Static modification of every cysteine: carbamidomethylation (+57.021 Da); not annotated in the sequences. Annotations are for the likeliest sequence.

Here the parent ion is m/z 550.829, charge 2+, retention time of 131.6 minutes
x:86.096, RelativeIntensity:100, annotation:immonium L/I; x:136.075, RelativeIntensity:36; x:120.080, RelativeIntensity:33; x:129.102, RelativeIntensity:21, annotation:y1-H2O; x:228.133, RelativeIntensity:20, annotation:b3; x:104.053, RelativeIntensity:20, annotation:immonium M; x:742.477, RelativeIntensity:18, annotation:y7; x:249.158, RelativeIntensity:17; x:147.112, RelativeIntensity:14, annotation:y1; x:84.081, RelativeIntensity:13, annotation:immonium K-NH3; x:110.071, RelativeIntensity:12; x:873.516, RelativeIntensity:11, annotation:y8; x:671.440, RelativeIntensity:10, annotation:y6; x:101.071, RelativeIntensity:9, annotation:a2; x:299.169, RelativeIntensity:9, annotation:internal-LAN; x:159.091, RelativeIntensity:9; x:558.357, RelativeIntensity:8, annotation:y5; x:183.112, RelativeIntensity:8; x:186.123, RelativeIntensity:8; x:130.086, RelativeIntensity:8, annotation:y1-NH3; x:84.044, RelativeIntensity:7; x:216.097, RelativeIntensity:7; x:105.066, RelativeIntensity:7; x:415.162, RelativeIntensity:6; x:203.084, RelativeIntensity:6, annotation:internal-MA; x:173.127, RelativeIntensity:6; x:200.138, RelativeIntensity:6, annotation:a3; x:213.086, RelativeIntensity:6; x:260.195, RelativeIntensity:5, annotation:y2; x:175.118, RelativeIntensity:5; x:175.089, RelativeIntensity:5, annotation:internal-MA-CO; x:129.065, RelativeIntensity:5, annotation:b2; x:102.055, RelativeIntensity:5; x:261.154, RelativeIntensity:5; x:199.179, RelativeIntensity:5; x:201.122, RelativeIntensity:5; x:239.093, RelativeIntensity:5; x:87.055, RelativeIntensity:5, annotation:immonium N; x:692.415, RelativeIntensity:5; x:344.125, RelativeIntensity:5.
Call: AGVMALANILK
Reliability: very high
Could also be: none found
Modified residues: none
Calculated monoisotopic mass: 1099.6424 Da
Bonds covered: 7 of 10
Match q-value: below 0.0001
Source protein: RNA transcription, translation and transport factor protein (RTRAF, A0A671U7G7)
Residues: 128-138
Organism: Sparus aurata
Precursor neutral mass: 1099.643 Da
Order not fixed by the main ion series: A1-G2, A7-I9

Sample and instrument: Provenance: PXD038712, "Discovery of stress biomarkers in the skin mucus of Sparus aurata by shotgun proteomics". Taxon: Sparus aurata. enzyme=trypsin. Instrument | Q Exactive.